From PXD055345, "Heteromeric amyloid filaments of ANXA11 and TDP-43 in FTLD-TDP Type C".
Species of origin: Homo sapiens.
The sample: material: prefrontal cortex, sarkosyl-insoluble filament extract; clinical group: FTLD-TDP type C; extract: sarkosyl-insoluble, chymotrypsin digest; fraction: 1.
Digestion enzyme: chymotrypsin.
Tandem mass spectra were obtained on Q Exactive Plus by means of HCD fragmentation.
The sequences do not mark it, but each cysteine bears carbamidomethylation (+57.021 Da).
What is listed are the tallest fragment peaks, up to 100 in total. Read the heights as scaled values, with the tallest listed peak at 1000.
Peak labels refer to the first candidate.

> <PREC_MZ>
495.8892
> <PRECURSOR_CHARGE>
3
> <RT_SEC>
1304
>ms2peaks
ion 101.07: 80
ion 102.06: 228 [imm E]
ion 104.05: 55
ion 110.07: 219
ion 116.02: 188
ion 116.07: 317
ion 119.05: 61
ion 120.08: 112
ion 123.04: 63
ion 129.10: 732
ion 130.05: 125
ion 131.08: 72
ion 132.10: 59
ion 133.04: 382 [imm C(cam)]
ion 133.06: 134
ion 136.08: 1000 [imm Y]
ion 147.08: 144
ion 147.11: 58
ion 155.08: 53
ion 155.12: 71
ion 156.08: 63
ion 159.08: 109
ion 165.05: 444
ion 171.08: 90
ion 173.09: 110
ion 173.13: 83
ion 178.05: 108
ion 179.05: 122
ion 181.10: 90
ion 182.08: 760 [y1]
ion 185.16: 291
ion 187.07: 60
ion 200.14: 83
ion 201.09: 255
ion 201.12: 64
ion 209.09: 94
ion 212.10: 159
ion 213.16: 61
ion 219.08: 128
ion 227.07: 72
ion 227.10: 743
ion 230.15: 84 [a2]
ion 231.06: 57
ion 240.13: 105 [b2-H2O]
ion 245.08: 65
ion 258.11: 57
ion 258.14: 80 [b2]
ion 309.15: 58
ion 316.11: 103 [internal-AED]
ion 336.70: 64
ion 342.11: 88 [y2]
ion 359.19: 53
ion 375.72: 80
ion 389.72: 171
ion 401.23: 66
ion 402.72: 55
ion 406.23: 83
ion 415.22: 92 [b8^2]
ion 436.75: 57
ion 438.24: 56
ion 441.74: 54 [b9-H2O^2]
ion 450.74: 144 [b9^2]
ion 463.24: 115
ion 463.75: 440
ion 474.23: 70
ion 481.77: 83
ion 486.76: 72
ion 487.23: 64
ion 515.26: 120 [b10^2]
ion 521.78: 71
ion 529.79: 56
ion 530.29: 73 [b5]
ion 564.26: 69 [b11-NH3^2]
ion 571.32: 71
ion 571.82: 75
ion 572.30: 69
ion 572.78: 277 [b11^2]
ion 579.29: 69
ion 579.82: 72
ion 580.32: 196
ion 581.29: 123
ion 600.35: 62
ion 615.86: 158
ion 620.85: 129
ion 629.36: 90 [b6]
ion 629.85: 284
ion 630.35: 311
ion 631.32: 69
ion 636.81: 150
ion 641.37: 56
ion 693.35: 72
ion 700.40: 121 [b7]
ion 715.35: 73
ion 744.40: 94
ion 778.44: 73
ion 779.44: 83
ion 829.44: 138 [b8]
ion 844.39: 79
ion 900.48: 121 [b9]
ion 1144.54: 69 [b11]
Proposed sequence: KEKGSVAEAEDCY
Conf.: very high
Formula: C61H96N16O25S; Share of listed intensity explained: 29%; Cleavages seen: 9 of 12; Taxon: Homo sapiens; Neutral mass: 1484.646 Da